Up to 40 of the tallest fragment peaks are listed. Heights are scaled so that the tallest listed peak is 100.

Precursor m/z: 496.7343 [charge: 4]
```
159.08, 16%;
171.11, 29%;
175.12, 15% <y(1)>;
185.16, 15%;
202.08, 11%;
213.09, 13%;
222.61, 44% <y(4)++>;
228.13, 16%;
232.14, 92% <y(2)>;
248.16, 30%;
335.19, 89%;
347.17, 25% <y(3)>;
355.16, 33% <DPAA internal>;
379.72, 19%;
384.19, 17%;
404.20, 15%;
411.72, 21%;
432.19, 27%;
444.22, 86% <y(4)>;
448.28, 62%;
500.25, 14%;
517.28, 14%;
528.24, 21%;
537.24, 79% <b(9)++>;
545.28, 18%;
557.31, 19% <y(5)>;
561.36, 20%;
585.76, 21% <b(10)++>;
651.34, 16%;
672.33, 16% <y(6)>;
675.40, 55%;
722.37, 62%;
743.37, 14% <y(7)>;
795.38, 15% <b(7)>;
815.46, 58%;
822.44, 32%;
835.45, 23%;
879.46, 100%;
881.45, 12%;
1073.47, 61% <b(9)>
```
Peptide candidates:
1) GSHRDELYDPAADLPDGR | confident
Modified residues: none | Molecular formula: C83H126N26O31 | Calculated mass: 1982.9082 Da | Share of listed intensity explained: 39% | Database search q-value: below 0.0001 | From protein: Isoleucine--tRNA ligase (ileS, Q1LJB8) | Residues: 568-585 | Protein's organism: Cupriavidus metallidurans | Measured neutral mass: 1982.908 Da
Looks chimeric with: LGM(+15.99)NIISTK [z=2] - b(2) 171.11, y(2) 248.16, y(3) 335.19, b(4) 432.19, y(4) 448.28, b(5) 545.28, y(5) 561.36, y(6) 675.40, y(7) 822.44, y(8) 879.46

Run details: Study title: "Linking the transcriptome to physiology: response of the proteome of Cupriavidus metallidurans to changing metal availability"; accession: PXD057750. Source species: Cupriavidus metallidurans CH34. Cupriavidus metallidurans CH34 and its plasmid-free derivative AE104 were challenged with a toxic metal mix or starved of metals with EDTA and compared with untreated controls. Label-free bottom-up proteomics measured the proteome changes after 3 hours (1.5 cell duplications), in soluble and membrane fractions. Experimental condition: medium: Tris-buffered mineral salt medium with sodium gluconate. The enzyme used for digestion was trypsin. Instrument = Orbitrap Exploris 480; fragmentation = HCD.